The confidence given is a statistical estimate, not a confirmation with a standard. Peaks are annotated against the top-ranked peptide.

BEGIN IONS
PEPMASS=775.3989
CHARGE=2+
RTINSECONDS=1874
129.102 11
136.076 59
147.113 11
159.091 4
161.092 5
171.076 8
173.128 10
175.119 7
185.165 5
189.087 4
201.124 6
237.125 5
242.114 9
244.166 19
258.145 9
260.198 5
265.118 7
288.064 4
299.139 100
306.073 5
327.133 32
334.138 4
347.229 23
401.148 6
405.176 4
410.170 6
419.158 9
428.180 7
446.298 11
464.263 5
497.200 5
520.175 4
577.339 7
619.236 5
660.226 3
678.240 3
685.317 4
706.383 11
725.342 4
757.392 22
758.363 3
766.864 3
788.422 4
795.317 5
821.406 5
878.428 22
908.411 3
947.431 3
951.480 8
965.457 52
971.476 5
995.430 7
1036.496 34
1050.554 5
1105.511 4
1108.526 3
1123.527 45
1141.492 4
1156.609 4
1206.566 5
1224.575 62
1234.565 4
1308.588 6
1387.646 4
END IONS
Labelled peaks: -
Ranking: no confident match
Observed mass: 1548.783 Da
Several fragments fit a peptide of similar m/z: YYTSASGDEMVSLK (2+), giving y1 147.113, y2 260.198, b2 327.133, y3 347.229, b3 428.180, y4 446.298, y5 577.339, y6 706.383, y7 821.406, y8 878.428, y9 965.457, y10 1036.496, y11 1123.527, y12 1224.575, y13 1387.646

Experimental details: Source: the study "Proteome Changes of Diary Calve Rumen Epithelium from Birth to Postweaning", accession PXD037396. This sample is of Bos taurus origin. Conditions of this sample: strain: Holstein; material: rumen epithelium. Proteins were cut into peptides with trypsin. The peptide ions were fragmented by HCD; the mass spectrometer was Q Exactive HF.